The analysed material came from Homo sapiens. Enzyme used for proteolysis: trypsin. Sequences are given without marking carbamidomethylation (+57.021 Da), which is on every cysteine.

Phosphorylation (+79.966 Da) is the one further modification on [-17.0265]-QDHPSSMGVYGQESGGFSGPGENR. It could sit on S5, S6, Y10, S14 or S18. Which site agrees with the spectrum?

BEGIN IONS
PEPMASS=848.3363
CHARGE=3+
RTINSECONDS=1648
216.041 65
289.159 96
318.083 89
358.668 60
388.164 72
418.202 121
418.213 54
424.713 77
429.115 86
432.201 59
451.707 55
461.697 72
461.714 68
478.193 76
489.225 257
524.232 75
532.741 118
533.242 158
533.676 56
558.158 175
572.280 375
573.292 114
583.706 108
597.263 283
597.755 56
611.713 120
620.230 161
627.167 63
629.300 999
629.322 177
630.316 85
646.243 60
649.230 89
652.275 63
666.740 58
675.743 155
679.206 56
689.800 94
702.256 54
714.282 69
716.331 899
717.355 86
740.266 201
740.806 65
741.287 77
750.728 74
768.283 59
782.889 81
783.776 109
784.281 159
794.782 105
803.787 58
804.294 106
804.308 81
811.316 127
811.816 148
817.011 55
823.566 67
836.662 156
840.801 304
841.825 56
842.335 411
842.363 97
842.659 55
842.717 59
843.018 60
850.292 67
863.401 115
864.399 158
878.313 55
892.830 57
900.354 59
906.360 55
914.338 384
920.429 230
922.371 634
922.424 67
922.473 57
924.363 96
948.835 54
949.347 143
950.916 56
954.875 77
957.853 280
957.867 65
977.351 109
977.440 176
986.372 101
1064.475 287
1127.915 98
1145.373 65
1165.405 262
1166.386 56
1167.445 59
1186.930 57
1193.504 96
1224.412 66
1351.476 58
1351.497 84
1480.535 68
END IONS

Y10, not S6, is consistent with y(15)^2 at 811.316, b(9) at 922.371 and y(18)^2 at 954.875. The modification must be on Y10, not on S14, to fit y(12)^2 at 597.263, y(11) at 1064.475 and b(10) at 1165.405. The signal assigned to y(15)^2 at 811.316, b(9) at 922.371 and y(18)^2 at 954.875 is compatible with Y10 and not with S5. The peptide is [-17.0265]-QDHPSSMGVY[+79.9663]GQESGGFSGPGENR, with the modification on Y10.

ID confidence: 0.99
Annotation: 216.041 -> imm(Y(ph)) | 289.159 -> y(2) | 358.668 -> y(7)^2 | 418.202 -> y(3) | 429.115 -> int(Y[+79.9663]GQ) | 432.201 -> y(8)^2 | 451.707 -> y(9)-H2O^2 | 489.225 -> y(10)^2 | 524.232 -> y(11)-NH3^2 | 532.741 -> y(11)^2 | 558.158 -> int(Y[+79.9663]GQE) | 572.280 -> y(5) | 597.263 -> y(12)^2 | 611.713 -> b(11)^2 | 629.300 -> y(6) | 666.740 -> b(12)-H2O^2 | 675.743 -> b(12)^2 | 689.800 -> y(14)^2 | 716.331 -> y(7) | 740.266 -> b(13)^2 | 783.776 -> b(14)^2 | 784.281 -> b(14)^2 M+1 | 803.787 -> b(15)-NH3^2 | 804.294 -> b(15)-NH3^2 M+1 | 811.316 -> y(15)^2 | 811.816 -> y(15)^2 M+1 | 840.801 -> b(16)^2 | 842.335 -> prec-H2O^3 | 842.659 -> prec-NH3^3 | 863.401 -> y(8) | 914.338 -> b(17)^2 | 920.429 -> y(9) | 922.371 -> b(9) | 948.835 -> b(18)-H2O^2 | 949.347 -> b(18)-NH3^2 | 954.875 -> y(18)^2 | 957.853 -> b(18)^2 | 977.351 -> b(19)-H2O^2 | 977.440 -> y(10) | 986.372 -> b(19)^2 | 1064.475 -> y(11) | 1127.915 -> b(22)^2 | 1165.405 -> b(10) | 1193.504 -> y(12)